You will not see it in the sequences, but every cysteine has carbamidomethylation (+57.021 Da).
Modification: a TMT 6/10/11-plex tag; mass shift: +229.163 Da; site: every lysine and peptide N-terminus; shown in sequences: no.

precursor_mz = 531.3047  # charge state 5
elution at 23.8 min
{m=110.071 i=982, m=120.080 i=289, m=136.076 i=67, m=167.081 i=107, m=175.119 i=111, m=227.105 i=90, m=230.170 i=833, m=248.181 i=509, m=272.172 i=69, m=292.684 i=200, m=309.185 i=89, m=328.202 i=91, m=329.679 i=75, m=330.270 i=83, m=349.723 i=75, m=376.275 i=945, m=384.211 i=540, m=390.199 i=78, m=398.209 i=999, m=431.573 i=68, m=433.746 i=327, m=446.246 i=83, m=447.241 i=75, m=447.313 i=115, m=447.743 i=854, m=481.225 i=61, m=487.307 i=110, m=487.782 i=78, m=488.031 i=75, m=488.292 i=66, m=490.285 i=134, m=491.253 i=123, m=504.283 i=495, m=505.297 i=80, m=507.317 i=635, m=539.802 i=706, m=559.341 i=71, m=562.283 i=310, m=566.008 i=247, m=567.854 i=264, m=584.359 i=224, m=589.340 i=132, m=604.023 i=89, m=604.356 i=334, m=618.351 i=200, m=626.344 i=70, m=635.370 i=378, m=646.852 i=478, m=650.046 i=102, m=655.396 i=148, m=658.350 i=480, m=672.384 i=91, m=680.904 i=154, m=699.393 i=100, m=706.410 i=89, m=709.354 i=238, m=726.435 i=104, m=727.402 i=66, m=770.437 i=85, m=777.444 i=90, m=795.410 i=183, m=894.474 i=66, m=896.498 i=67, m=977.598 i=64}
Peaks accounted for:
376.275 → y1
507.317 → y2
635.370 → y3
706.410 → y4
777.444 → y5
567.854 → y6^2
680.904 → y8^2
658.350 → b3
329.679 → b3^2
795.410 → b4
398.209 → b4^2
894.474 → b5
447.743 → b5^2
504.283 → b6^2
539.802 → b7^2
589.340 → b8^2
646.852 → b9^2
431.573 → b9^3
490.285 → y2-NH3
618.351 → y3-NH3
559.341 → y6-NH3^2
672.384 → y8-NH3^2
487.307 → int EK
584.359 → int PEK
655.396 → int PEKA
726.435 → int PEKAA
110.071 → imm. H
136.076 → imm. Y
230.170 → tag ion
Rank 1: HYQHVLAVDPEKAAQMK
Estimated confidence: 0.99
Molecular formula: C111[13C]12H197N28[15N]3O31S
Cleavages seen: 13 of 16
From protein: Amyloid beta precursor like protein 2 (APLP2, Q06481)
Position in protein: 510-526
Protein's organism: Homo sapiens
Order not shown by the fragments: H1-Q3, P10-E11

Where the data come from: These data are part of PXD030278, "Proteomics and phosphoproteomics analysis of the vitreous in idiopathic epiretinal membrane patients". Taxonomy: Homo sapiens. Sample conditions: material: vitreous humor. The peptides come from proteins digested with trypsin. Setup: Orbitrap Exploris 480, HCD.